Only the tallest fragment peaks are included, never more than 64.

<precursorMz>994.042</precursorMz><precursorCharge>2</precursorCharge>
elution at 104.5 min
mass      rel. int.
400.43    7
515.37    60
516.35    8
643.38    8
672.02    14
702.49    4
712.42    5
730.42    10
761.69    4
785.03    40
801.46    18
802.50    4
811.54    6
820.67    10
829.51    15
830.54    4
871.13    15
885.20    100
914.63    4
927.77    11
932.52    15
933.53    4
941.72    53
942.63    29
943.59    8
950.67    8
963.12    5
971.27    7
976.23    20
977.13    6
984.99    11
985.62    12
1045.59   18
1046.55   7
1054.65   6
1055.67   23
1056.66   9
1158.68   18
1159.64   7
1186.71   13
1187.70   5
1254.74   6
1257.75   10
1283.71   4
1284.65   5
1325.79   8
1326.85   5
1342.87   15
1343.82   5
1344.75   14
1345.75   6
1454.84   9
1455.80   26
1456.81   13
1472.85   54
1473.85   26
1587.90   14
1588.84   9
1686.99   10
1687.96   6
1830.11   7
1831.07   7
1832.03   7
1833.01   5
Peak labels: {"b2+": 400.43, "b3+": 515.37, "b3+ M+1": 516.35, "b4+": 643.38, "b10++": 672.02, "a5+": 702.49, "b5-H2O+": 712.42, "b5+": 730.42, "b12++": 785.03, "y7+": 801.46, "y7+ M+1": 802.50, "b6-H2O+": 811.54, "b13++": 820.67, "b6+": 829.51, "b6+ M+1": 830.54, "b14++": 885.20, "a7+": 914.63, "y8+": 932.52, "y8+ M+1": 933.53, "b15++": 941.72, "b7+": 942.63, "b7+ M+1": 943.59, "prec-H2O++": 984.99, "y9+": 1045.59, "y9+ M+1": 1046.55, "b8+": 1055.67, "b8+ M+1": 1056.66, "y10+": 1158.68, "y10+ M+1": 1159.64, "b9+": 1186.71, "b9+ M+1": 1187.70, "y11+": 1257.75, "b10-NH3+": 1325.79, "b10+": 1342.87, "b10+ M+1": 1343.82, "y12+": 1344.75, "y12+ M+1": 1345.75, "y13-H2O+": 1454.84, "y13-NH3+": 1455.80, "y13-NH3+ M+1": 1456.81, "y13+": 1472.85, "y13+ M+1": 1473.85, "y14+": 1587.90, "y14+ M+1": 1588.84, "y15+": 1686.99, "y15+ M+1": 1687.96}
Interpretation: [TMT6plex]-AVDQSVLLMRPEAELS - 0.99
Modifications: a TMT 6/10/11-plex tag on the N-terminus | Calculated monoisotopic mass: 1986.0659 Da | Cleavages seen: 14 of 15 | Source protein: Alpha-2-macroglobulin (A2M, Q7SIH1) | Location: 599-614 | Organism: Bos taurus | Observed mass: 1986.069 Da | Specificity: one end was not made by the enzyme

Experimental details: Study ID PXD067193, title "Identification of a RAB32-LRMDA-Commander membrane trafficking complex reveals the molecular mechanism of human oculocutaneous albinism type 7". Material from Homo sapiens was analysed. Sample details: material: GFP-trap pulldown from cultured cells; treatment: GFP-trap pull-down; method: TMT 10plex, high-pH fractionated, SPS-MS3, Proteome Discoverer result file. The peptides result from digestion with trypsin. Peptides were fragmented with CID. MS2 resolution: low (0.5 m/z tolerance).